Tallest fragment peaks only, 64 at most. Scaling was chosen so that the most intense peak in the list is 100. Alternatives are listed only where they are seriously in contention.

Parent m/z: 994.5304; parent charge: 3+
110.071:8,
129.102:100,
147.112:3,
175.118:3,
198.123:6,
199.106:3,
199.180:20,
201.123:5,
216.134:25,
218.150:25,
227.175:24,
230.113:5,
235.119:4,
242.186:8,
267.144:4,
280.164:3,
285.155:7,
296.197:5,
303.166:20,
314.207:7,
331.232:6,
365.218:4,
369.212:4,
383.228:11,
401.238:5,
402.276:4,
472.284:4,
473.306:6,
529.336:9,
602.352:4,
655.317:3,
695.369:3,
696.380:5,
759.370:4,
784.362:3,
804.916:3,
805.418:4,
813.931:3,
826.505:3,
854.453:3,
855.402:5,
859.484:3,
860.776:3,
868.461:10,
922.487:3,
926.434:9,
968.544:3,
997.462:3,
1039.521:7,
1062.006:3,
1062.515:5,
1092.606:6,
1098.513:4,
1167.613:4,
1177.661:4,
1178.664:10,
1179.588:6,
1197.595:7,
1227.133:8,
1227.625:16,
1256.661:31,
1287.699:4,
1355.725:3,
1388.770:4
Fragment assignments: [(218.150, "y2 +KA"), (331.232, "y3 +L"), (402.276, "y4 +A"), (473.306, "y5 +A"), (602.352, "y6 +E"), (859.484, "y9 +SAV"), (1256.661, "y12 +PHY"), (1355.725, "y13 +V"), (1227.133, "y24^2"), (227.175, "b2 +LL"), (314.207, "b3 +S"), (401.238, "b4 +S"), (529.336, "b5 +K"), (826.505, "b8 +PTV"), (1287.699, "b13"), (813.931, "b16^2 +THT"), (201.123, "y2-NH3"), (296.197, "b3-H2O"), (383.228, "b4-H2O"), (804.916, "b16-H2O^2"), (805.418, "b16-NH3^2"), (854.453, "b17-H2O^2"), (199.180, "a2"), (285.155, "internal SSK-H2O"), (303.166, "internal SSK"), (369.212, "internal PTVA"), (655.317, "internal PHYSAV"), (110.071, "imm. H"), (1227.625, "y24^2+i")]
Candidate: LLSSKPTVAAFGDTHTVPHYSAVEAALKA
Estimated probability: 0.99
Other possibilities: none
Modifications: none; Molecular formula: C135H213N35O41; Error: +1.2 ppm; Explained intensity: 47%; Bond coverage: 14 of 28; Precursor neutral mass: 2980.569 Da; Residues the ladder does not order: P6-V8, A9-D13, T14-T16, P18-Y20, S21-V23, K28-A29

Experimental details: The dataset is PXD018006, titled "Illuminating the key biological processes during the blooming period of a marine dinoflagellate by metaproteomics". Origin (species): Prorocentrum donghaiense. Conditions of this sample: material: cells (field phytoplankton); setting: coastal sea, dinoflagellate bloom area; extract: tryptic peptides, high-pH reversed-phase fraction. Proteins were subjected to digestion with trypsin. Peptides were fragmented with HCD and the spectra were recorded on Q Exactive HF.